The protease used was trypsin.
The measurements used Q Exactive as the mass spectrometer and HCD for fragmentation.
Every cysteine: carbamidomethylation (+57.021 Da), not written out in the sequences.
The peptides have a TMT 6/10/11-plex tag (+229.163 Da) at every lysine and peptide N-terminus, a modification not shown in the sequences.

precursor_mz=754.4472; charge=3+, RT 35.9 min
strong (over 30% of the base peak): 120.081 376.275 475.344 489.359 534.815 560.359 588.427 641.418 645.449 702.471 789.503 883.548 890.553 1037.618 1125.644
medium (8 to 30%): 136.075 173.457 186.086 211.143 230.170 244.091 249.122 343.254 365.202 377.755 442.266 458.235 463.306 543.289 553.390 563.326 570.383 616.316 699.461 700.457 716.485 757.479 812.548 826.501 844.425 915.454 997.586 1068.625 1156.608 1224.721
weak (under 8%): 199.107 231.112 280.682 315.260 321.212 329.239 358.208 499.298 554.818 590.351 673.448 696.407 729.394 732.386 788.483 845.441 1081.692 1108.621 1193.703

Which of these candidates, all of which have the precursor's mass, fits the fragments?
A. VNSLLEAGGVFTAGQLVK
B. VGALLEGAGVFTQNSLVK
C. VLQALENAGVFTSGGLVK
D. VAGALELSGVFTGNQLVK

C, VLQALENAGVFTSGGLVK.

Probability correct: 0.99
Identified fragments:
376.275  y1
475.344  y2
702.471  y5
1125.644  b9
641.418  b4
883.548  b6
789.503  y6
890.553  y7
1037.618  y8
588.427  y3
120.081  imm. F
645.449  y4
230.170  tag ion
1224.721  b10
1068.625  b8
570.383  b3
997.586  b7
249.122  int(FT)
186.086  int(NA)
244.091  int(EN)
1108.621  b9-NH3
1193.703  y10
231.112  int(FT-H2O)
329.239  b1